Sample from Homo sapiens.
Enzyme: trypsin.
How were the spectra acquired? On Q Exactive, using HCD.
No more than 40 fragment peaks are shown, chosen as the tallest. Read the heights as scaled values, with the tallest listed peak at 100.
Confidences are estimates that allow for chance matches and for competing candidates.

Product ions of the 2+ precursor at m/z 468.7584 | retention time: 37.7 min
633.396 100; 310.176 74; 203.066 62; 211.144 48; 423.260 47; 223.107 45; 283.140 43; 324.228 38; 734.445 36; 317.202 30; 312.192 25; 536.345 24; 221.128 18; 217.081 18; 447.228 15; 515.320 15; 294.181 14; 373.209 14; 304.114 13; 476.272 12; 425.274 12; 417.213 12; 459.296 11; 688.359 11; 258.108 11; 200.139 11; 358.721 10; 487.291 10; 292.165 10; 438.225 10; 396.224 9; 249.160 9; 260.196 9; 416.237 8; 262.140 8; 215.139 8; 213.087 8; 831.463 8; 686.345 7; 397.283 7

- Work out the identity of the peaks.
  310.18: y(2)
423.26: y(3)
536.35: y(4)
633.40: y(5)
317.20: y(5)^2+
734.45: y(6)
203.07: b(2)
304.11: b(3)
292.17: y(2)-H2O
358.72: y(6)-H2O^2+
831.46: y(7)-H2O
416.24: y(7)-H2O^2+
211.14: internal PL
217.08: internal DT
294.18: internal TPL-H2O
312.19: internal TPL
324.23: internal PLI
425.27: internal TPLI
487.29: internal PLIY

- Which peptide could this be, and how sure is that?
  SDTPLIYK (confidence 99%)

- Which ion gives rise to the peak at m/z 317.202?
  The ion observed at m/z 317.202 is y(5)^2+. It represents the last 5 residues (PLIYK), charge 2+.

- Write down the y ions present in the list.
  y2, y3, y4, y5 and y6.

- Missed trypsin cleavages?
  Count: 0.